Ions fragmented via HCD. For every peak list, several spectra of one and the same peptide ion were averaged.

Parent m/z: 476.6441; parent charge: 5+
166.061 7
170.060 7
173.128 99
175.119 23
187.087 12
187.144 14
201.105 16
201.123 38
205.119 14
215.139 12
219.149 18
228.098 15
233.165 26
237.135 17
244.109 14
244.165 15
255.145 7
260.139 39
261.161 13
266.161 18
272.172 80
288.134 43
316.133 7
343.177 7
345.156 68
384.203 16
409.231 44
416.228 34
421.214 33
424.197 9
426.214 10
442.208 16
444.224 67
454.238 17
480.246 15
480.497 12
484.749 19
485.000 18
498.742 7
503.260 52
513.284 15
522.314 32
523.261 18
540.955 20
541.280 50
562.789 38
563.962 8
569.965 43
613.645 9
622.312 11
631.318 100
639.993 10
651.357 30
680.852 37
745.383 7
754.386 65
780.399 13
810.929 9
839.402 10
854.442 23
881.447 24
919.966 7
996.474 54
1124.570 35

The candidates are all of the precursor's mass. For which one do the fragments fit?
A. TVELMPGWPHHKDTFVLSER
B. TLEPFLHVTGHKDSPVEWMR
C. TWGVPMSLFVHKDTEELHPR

TWGVPMSLFVHKDTEELHPR (C). Looking at matched b and y ions, we get 2 for A, 4 for B and 28 for C.

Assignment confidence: 99%
Fragment ions:
y10++	631.318
SL-CO internal	173.128
y2	272.172
b3	345.156
b4	444.224
y12++	754.386
y8	996.474
y12+++	503.260
b5	541.280
y3	409.231
b2	288.134
y14+++	569.965
a2	260.139
SL internal	201.123
y9++	562.789
y11++	680.852
y9	1124.570
a4	416.228
y10+++	421.214
y4	522.314
y5	651.357
LF-CO internal	233.165
y7	881.447
y1	175.119
y14++	854.442
y13+++	540.955
b5-H2O	523.261
HK internal	266.161
y11+++	454.238
VH internal	237.135
FVH internal	384.203
a5	513.284
y3++	205.119
WG internal	244.109
y6	780.399
LF internal	261.161
y10-H2O++	622.312
b4-H2O	426.214
y13++	810.929
y15+++	613.645
y2-NH3	255.145
PMS internal	316.133
y8++	498.742
WGV internal	343.177
y12-H2O++	745.383
y15++	919.966